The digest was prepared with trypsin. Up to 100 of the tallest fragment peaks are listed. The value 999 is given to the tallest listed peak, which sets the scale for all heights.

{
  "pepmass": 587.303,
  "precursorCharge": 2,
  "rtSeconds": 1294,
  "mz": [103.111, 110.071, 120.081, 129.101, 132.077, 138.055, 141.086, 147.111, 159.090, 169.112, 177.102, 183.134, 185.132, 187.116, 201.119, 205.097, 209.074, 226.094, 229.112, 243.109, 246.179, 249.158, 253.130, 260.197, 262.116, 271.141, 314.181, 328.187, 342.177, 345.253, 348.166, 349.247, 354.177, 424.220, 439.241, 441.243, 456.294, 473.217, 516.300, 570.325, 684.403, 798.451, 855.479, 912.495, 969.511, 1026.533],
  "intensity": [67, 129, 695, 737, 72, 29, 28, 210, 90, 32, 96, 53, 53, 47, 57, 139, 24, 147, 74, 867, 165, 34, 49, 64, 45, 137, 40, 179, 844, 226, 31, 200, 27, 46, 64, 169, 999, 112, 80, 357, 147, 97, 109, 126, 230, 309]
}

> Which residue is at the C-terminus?
R, arginine.

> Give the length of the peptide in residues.
12 amino acid residues.

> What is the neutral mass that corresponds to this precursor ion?
1172.591 Da, where the mass equals 2 times (m/z − 1.00728).

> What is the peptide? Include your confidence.
FGGGGNLDPALR 0.99

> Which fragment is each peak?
{"456.294": "y4", "684.403": "y6", "798.451": "y7", "912.495": "y9", "969.511": "y10", "1026.533": "y11", "205.097": "b2", "262.116": "b3", "177.102": "a2", "342.177": "int. GGNL", "120.081": "imm(F)"}